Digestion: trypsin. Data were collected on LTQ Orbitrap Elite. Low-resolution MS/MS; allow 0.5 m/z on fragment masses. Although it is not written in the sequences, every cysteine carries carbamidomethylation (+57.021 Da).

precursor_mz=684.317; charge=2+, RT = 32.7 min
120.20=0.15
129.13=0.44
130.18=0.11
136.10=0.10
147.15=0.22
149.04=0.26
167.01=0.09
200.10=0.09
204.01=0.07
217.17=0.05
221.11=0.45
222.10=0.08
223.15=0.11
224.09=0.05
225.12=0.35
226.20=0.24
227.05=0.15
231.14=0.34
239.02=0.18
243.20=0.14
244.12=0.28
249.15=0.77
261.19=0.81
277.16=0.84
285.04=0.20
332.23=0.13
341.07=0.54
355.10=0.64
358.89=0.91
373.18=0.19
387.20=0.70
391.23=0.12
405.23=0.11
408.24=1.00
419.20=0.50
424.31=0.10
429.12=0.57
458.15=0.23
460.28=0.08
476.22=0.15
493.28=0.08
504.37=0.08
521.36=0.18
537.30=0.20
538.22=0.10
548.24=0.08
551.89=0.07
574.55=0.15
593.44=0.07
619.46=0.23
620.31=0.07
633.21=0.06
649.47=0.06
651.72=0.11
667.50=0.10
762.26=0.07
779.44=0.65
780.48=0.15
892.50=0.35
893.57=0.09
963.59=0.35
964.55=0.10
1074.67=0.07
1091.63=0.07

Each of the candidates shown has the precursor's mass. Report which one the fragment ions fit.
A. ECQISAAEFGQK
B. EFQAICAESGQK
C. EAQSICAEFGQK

B, EFQAICAESGQK. Matches among the b and y ions: 5 for A, 12 for B and 3 for C.

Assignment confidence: 99%
Peak identities: 277.16 [b2], 249.15 [a2], 387.20 [b3-H2O], 779.44 [y7], 419.20 [y4], 129.13 [y1-H2O], 963.59 [y9], 892.50 [y8], 619.46 [y6], 147.15 [y1], 537.30 [y10-H2O(2+)], 120.20 [Imm-F], 780.48 [y7 iso1], 476.22 [b4], 332.23 [y3], 405.23 [b3], 964.55 [y9 iso1], 893.57 [y8 iso1], 548.24 [y5], 1091.63 [y10], 620.31 [y6 iso1], 1074.67 [y10-NH3], 762.26 [y7-NH3]